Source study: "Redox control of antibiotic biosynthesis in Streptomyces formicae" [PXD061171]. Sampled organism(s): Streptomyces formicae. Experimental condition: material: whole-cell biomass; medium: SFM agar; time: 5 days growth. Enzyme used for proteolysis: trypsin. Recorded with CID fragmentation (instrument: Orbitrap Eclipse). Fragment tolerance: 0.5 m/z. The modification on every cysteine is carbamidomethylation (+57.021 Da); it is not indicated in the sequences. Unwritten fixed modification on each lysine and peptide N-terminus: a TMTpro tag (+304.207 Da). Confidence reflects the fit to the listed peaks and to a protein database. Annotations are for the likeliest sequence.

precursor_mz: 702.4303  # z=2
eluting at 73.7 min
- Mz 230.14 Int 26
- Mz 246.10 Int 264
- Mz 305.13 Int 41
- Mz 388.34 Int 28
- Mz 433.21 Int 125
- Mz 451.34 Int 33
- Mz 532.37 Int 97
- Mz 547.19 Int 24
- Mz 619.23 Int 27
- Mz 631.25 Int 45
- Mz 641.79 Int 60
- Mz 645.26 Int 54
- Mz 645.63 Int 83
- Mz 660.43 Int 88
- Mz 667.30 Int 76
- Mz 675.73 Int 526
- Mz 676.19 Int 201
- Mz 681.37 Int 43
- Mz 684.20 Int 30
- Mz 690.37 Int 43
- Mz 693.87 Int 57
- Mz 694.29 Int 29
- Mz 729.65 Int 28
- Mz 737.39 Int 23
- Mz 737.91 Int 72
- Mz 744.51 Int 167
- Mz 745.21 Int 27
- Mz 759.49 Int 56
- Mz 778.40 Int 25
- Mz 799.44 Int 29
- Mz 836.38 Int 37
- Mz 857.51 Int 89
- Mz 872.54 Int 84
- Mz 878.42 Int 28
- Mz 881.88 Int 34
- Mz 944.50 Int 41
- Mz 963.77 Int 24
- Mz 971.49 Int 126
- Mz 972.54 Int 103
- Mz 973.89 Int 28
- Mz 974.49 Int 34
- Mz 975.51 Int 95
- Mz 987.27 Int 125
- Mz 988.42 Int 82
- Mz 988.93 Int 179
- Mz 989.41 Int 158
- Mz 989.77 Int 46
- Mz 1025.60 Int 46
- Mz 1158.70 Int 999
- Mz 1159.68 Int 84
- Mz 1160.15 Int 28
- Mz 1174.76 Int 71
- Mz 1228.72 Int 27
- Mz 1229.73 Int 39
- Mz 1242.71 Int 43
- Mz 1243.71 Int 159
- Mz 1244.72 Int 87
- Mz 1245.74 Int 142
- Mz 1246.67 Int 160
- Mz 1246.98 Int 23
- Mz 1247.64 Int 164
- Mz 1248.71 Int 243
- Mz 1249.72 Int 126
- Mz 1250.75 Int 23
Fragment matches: 246.10: y2 +AR; 547.19: y5 +SVD; 660.43: y6 +L; 759.49: y7 +V; 872.54: y8 +L; 971.49: y9 +V; 433.21: b1 +Q; 532.37: b2 +V; 645.63: b3 +L; 744.51: b4 +V; 857.51: b5 +L; 944.50: b6 +S; 1158.70: b8 +VD; 1229.73: b9 +A; 1025.60: b7-H2O; 1159.68: b8 13C
Top hit: QVLVLSVDAR
Posterior probability: 99%
Competing matches: none in contention
PTMs: only the fixed ones; Calculated mass: 1402.8469 Da; Precursor mass error: -0.6 ppm; Share of listed intensity explained: 39%; Species: Streptomyces formicae; Precursor neutral mass: 1402.846 Da; Order not shown by the fragments: V7-D8